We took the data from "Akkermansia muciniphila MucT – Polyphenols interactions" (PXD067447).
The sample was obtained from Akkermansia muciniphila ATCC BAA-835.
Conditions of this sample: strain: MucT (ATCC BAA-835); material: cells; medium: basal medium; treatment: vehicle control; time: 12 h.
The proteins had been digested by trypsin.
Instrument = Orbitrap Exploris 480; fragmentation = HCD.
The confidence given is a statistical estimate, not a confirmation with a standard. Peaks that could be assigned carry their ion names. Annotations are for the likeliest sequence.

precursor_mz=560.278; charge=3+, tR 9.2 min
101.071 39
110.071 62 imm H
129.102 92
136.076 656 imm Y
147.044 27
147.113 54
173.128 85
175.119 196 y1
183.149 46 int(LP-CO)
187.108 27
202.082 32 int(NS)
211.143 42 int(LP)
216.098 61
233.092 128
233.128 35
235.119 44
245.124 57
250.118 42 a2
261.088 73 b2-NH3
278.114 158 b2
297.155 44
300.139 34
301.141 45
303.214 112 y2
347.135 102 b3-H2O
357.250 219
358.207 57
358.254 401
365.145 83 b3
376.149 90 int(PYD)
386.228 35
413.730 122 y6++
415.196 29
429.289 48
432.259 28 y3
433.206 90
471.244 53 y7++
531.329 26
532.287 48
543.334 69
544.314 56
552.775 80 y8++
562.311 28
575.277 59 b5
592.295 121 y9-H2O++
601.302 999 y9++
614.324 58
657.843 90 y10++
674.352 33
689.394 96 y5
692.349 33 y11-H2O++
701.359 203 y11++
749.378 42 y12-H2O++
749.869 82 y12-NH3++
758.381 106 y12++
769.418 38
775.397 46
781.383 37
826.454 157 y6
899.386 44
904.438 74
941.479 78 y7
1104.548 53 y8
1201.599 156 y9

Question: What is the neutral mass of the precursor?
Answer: Multiplying (m/z − 1.00728) by 3 gives a neutral mass of 1677.812 Da.

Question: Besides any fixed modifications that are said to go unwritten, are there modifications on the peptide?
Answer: Negative.

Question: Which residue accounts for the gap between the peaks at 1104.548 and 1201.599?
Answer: Gap: 97.051 | Match: proline (P) | Residue mass: 97.053

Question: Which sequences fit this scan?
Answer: YNSLPYDHKEEKR 0.99

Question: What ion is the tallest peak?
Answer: m/z 601.302 corresponds to y9++, i.e. the last 9 residues (PYDHKEEKR), charge 2+.

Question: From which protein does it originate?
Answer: Nodulation protein L (Amuc_0739, B2UQ40), residues 34 to 46.